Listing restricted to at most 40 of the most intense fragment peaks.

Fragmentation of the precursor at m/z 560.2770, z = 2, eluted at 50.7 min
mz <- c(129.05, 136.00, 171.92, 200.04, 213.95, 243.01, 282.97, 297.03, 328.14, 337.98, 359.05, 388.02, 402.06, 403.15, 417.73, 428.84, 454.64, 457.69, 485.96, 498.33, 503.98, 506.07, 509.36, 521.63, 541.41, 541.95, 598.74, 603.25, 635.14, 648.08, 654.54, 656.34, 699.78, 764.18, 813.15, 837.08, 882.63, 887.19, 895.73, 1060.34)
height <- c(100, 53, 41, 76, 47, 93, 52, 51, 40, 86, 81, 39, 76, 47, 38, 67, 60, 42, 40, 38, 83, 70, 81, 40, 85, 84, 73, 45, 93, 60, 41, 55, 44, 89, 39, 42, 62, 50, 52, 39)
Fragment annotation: 635.14 (y5); 764.18 (y6 +E); 129.05 (b2 +AG); 243.01 (b3 +N); 337.98 (b4-H2O)
What it could be:
1) AGNLEAM(+15.99)ELR	0.99
Modified residues: oxidation on M7
Explained intensity: 19%
Bond coverage: 4 of 9
Protein: Outer-membrane lipoprotein carrier protein (lolA, Q0KDL8)
Organism: Cupriavidus necator
Precursor neutral mass: 1118.539 Da

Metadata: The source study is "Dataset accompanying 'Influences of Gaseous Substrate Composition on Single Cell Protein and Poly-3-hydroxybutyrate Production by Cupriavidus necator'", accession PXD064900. Sampled organism(s): Cupriavidus necator H16. Sample details: strain: H16 (ATCC 17699); material: cell pellet; medium: defined minimal medium DSM 55 modified. Digest: trypsin. Measurements were performed with Orbitrap Fusion Lumos as the instrument. Fragment masses are of low resolution, good to about 0.5 m/z.